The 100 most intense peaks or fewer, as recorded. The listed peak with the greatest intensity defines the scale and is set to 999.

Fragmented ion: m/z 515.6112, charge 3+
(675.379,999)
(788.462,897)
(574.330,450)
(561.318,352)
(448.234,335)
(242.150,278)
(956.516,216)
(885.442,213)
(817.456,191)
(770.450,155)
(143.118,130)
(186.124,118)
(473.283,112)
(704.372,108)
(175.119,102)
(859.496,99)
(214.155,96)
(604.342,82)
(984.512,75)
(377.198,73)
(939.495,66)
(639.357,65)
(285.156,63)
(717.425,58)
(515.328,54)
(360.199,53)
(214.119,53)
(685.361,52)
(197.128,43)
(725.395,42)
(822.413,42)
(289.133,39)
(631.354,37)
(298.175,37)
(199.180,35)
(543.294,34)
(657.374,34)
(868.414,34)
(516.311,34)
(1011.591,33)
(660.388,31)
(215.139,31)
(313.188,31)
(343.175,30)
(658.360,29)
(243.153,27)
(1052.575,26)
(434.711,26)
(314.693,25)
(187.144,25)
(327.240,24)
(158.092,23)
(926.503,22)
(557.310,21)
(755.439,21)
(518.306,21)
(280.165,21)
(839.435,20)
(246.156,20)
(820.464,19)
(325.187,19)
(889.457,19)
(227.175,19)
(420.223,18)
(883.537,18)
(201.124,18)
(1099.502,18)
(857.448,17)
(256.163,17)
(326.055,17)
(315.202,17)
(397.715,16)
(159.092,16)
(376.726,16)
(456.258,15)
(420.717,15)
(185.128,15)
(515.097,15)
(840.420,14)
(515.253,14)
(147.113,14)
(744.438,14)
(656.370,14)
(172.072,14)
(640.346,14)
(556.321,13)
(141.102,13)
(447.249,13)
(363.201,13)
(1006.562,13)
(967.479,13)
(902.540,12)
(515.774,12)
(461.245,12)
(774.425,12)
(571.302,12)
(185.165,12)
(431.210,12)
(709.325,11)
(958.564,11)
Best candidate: KREELS[Formyl]NVLAAMR 85%
Elemental formula: C64H113N21O21S
Calculated monoisotopic mass: 1543.8141 Da
Precursor error: -1.5 ppm
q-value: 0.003
Protein match: Large ribosomal subunit protein eL36 (Rpl36, P47964)
Position in protein: 86-98
Species: Mus musculus
Residues whose order the peaks leave open: K1-E4, A11-M12
Peak assignments: y1-NH3+ = 158.092, y1+ = 175.119, int(LAA) = 256.163, y2-NH3+ = 289.133, y3+ = 377.198, y4-NH3+ = 431.210, b7-NH3++ = 434.711, y4+ = 448.234, b4+ = 543.294, y5+ = 561.318, b5+ = 656.370, y6+ = 660.388, y7+ = 774.425, a7+ = 857.448, b7-NH3+ = 868.414, b7+ = 885.442, y8+ = 889.457, a8+ = 956.516, b8-NH3+ = 967.479, b8+ = 984.512

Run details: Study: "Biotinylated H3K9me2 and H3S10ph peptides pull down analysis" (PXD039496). The analysed material came from Mus musculus. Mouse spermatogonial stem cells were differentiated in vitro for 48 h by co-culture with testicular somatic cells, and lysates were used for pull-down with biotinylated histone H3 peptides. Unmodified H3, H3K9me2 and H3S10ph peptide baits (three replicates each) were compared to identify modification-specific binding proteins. Sample details: strain: EGFP-SSC cell line; material: spermatogonial stem cell lysate; treatment: H3K9me2 peptide bait; time: 48 h differentiation co-culture; extract: biotin-streptavidin peptide pull-down, on-bead digest. The peptides result from digestion with trypsin. Which instrument? Orbitrap Fusion Lumos. Where isotope peaks gave a fragment's charge, it was converted to its singly charged m/z.